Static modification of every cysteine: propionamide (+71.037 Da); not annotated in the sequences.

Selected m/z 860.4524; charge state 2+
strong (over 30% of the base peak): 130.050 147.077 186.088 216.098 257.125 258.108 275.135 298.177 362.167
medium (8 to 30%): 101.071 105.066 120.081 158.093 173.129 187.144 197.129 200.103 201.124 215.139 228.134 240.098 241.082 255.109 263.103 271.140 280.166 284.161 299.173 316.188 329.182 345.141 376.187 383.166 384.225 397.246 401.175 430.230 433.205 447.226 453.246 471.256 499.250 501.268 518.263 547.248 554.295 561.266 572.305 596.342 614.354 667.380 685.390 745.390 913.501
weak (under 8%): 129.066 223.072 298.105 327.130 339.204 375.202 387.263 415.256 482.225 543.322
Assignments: 101.07: immonium Q, 120.08: immonium F, 129.07: y1-18, 130.05: y1-17, 147.08: y1, 158.09: NA-28 internal, 173.13: TV-28 internal, 186.09: NA internal, 187.14: a2, 197.13: b2-18, 200.10: QA internal, 201.12: TV internal, 215.14: b2, 216.10: SQ internal, 228.13: VQ internal, 257.13: y2-18, 258.11: y2-17, 263.10: DF internal, 271.14: QAA internal, 275.14: y2, 298.18: b3-18, 299.17: VQA internal, 316.19: b3, 329.18: TVQ internal, 345.14: y3-17, 362.17: y3, 375.20: FIN internal, 376.19: IDF internal, 384.23: QAAI internal, 387.26: a4, 397.25: b4-18, 415.26: b4, 430.23: TTVQ internal, 433.21: y4, 447.23: AIDF internal, 547.25: y5, 596.34: b6-18, 614.35: b6, 667.38: b7-18, 685.39: b7, 913.50: b9
Candidate peptides:
1) ITTVQAAIDFINASQQ	99%
Modifications: none
Elemental formula: C75H122N20O26
Bond coverage: 11 of 15
Measured neutral mass: 1718.890 Da
Order not fixed by the main ion series: I1-T2, Q5-A6, I8-D9, F10-I11

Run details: Digestion was done with trypsin. Instrument = Q Exactive.